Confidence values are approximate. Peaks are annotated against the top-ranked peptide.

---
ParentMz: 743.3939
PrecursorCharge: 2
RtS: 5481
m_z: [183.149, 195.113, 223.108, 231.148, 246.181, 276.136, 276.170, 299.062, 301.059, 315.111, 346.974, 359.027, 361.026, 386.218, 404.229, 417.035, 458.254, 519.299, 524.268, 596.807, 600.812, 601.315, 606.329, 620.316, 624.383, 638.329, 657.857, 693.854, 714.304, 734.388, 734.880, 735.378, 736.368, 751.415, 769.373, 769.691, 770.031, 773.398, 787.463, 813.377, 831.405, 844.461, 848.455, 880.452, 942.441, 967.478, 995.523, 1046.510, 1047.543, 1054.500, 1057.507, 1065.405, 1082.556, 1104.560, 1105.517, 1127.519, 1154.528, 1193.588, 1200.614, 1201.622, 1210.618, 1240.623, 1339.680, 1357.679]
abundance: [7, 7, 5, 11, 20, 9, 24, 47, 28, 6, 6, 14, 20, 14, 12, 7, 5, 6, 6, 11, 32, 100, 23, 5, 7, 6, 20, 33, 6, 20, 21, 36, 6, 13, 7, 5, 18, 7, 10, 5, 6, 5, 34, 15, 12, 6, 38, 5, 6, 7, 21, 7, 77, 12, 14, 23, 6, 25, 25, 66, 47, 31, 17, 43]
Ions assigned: y2 +VK at 246.18 | y4 +C[+57.0215]L at 519.30 | y5 +S at 606.33 | y6 +E at 735.38 | y7 +I at 848.46 | y8 +F at 995.52 | y9 +S at 1082.56 | y10 +Q at 1210.62 | y11 +F at 1357.68 | b2 +KF at 276.17 | b3 +Q at 404.23 | b5 +SF at 638.33 | b6 +I at 751.42 | b7 +E at 880.45 | b8 +S at 967.48 | b9 +C[+57.0215] at 1127.52 | b11 +LV at 1339.68 | y10-17 at 1193.59 | y10-18^2 at 596.81 | b3-18 at 386.22 | b5-18 at 620.32 | parent-18^2 at 734.39 | parent-17^2 at 734.88 | int FQ at 276.14
Proposed peptide: KFQSFIESC[+57.0215]LVK (99%)
Modified residues: carbamidomethylation on C9; Chemical formula: C68H108N16O19S; Error: +2.4 ppm; Intensity explained: 46%; Backbone bonds with an ion: 11 of 11

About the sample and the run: Organism of origin: Homo sapiens. Conditions of this sample: run type: fraction series; material: cell lysate tryptic digest; method: 2D SCX-RP UHPLC-MS/MS, long gradients; fraction: SCX 100 mM salt step. The enzyme used for digestion was trypsin. Fragmentation: HCD.